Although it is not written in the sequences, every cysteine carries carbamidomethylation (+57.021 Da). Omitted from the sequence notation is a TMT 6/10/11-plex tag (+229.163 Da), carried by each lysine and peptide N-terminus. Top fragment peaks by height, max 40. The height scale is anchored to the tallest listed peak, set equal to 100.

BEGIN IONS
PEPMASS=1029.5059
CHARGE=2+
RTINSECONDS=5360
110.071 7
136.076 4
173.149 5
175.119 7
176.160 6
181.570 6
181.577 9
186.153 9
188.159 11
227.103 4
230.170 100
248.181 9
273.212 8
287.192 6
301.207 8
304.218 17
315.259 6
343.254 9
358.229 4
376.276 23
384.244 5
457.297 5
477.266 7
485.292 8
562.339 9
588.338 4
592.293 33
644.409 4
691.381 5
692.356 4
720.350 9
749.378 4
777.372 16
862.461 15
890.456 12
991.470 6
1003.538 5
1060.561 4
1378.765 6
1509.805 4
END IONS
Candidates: {"GW[Trp->Kynurenin]DQGLLGM[Oxidation]CEGEK": "90%"}
Mods: oxidation to kynurenine on W2 and oxidation on M9; Chemical formula: C81[13C]8H142N20[15N]2O29S2; Monoisotopic mass: 2056.9964 Da; Backbone bonds with an ion: 11 of 13; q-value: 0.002; Protein: Peptidyl-prolyl cis-trans isomerase FKBP2 (Fkbp2, P45878)
Assigned peaks:
* 230.17 = whole tag
* 287.19 = b1
* 376.28 = y1
* 477.27 = b2
* 562.34 = y3
* 592.29 = b3
* 691.38 = y4
* 692.36 = a4
* 720.35 = b4
* 749.38 = a5
* 777.37 = b5
* 862.46 = a6
* 890.46 = b6
* 991.47 = y7-CH4SO
* 1003.54 = b7
* 1060.56 = b8

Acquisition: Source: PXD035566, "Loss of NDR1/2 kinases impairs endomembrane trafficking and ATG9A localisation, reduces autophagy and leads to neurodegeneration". Organism of origin: Mus musculus. Recorded for this sample: strain: C57BL/6J background; material: hippocampus; time: postnatal day 20; extract: total proteome (phospho-enrichment flow-through), high-pH reversed-phase fraction; tmt mix: 5 control and 5 Ndr1/2 double knockout hippocampi; fraction: high-pH fraction 4. Digestion was done with trypsin. Setup: Orbitrap Eclipse, HCD.